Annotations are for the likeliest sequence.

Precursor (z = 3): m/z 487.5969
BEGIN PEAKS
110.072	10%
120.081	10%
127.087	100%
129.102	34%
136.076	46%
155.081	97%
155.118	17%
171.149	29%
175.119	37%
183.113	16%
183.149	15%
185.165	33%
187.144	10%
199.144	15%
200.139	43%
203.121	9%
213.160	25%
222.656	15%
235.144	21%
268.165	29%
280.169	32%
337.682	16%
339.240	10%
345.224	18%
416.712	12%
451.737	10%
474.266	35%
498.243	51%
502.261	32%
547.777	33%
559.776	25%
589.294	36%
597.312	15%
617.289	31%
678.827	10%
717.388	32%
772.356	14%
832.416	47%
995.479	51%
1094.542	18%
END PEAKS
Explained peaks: y1 +R at 175.119; y3 +GL at 345.224; y4 +E at 474.266; y5 +D at 589.294; y6 +K at 717.388; y7 +D at 832.416; y7(2+) at 416.712; y8 +Y at 995.479; y8(2+) at 498.243; y9 +V at 1094.542; y9(2+) at 547.777; y10(2+) +V at 597.312; b2 +GP at 155.081; b3 +L at 268.165; a2 at 127.087; int. VV-CO at 171.149; int. LV-CO at 185.165; int. VV at 199.144; int. LV at 213.160; imm Y at 136.076
Candidate peptides:
1) GPLVVYDKDEGLR	secure
Mods: none
Calculated monoisotopic mass: 1459.7671 Da
Bond coverage: 10 of 12
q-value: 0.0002
Residues the ladder does not order: G1-P2, G11-L12

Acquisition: Derived from Drosophila melanogaster. Digestion protease: trypsin. Spectra from Q Exactive, fragmentation method HCD.